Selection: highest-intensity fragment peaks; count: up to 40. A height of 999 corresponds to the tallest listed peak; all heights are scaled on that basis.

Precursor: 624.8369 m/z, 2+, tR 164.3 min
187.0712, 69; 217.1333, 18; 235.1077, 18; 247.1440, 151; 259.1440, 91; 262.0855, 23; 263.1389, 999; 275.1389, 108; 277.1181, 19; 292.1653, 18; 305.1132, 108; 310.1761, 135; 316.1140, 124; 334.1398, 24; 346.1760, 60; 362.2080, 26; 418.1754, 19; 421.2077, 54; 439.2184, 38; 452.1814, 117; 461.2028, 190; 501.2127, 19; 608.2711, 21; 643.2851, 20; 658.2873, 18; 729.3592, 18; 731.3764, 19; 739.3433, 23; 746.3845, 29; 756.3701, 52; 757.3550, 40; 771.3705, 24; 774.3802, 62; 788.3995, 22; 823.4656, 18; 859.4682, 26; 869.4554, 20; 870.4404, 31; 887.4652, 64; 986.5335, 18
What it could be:
- VGVNM(+15.99)GSLIVPF	0.75
Observed mass: 1247.659 Da
Ion assignments:
262.0855,NM(+15.99) internal
263.1389,y2
362.2080,y3
418.1754,GVNM(+15.99) internal
643.2851,b7-H2O
746.3845,a8
756.3701,b8-H2O
757.3550,b8-NH3
774.3802,b8
823.4656,b9-CH4SO
859.4682,a9
869.4554,b9-H2O
870.4404,b9-NH3
887.4652,b9
986.5335,b10

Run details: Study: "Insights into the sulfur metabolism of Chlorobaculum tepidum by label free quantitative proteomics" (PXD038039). The sample was sourced from Chlorobaculum tepidum TLS. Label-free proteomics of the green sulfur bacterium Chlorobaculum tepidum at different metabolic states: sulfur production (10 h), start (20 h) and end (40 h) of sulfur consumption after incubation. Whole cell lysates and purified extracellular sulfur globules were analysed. Lysis in S-TRAP buffer, TCEP/IAA, S-TRAP digestion, C18 desalting; nanoLC (C18, 45 min gradient for globules, 180 min for cells) on Orbitrap Fusion Lumos, DDA, HCD. Conditions of this sample: material: whole cell lysate; time: 20 hours post incubation. Digestion enzyme: trypsin. Acquired with HCD fragmentation.